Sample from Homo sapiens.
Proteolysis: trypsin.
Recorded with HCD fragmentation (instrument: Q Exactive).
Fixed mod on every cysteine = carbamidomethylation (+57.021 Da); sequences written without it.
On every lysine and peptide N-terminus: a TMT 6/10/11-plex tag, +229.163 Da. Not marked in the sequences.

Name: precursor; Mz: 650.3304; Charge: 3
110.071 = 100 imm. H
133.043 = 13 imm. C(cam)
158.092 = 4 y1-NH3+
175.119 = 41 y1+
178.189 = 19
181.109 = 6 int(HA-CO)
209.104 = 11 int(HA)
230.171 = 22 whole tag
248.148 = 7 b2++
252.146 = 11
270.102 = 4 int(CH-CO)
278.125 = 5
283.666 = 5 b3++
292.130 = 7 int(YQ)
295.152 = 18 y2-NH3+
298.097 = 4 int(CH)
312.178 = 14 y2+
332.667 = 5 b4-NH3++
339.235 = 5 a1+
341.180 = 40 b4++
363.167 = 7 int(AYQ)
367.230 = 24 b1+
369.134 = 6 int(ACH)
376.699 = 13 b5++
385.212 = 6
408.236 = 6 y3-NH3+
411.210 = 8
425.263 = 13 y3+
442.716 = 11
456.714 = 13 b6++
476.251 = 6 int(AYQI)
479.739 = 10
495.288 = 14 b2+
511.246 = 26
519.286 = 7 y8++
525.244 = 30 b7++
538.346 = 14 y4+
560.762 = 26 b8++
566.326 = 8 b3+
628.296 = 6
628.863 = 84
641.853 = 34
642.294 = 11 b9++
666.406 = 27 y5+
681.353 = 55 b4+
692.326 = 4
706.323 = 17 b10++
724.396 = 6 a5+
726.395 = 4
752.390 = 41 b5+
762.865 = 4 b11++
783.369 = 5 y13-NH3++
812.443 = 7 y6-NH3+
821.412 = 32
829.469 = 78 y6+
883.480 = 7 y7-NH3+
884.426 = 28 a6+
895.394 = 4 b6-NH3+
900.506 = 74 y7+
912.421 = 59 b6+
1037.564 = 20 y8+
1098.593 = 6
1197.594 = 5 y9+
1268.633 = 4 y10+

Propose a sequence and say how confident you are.
1. HQADACHAYQIIHR [0.99]

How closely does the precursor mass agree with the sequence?
By calculation the m/z is 650.3302, which means an error of +0.2 ppm.

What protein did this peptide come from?
Legumain (LGMN, Q99538), residues 45 to 58.

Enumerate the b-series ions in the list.
b1, b2, b3, b4, b5, b6, b7, b8, b9, b10 and b11.

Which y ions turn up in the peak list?
y1, y2, y3, y4, y5, y6, y7, y8, y9 and y10.